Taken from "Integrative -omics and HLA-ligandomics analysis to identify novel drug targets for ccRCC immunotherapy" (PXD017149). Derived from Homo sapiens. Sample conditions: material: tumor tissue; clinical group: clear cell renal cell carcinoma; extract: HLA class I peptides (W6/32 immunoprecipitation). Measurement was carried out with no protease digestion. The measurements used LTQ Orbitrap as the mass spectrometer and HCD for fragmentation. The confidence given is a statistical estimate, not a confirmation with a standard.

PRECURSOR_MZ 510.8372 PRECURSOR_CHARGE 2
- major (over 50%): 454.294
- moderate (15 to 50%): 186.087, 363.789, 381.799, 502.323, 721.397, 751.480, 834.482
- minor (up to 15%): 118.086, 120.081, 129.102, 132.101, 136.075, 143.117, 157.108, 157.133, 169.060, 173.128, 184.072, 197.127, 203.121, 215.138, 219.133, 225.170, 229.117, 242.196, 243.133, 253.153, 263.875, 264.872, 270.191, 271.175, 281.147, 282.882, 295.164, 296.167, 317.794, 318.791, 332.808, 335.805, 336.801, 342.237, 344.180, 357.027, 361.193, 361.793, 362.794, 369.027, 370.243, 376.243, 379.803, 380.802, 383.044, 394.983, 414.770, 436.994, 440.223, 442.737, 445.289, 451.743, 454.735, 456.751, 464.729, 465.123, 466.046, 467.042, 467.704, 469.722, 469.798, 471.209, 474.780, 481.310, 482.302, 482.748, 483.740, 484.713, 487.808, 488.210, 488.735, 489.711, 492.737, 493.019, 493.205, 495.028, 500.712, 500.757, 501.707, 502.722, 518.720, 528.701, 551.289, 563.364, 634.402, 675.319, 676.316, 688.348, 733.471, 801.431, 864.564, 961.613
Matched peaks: -
Possible identities: no reliable match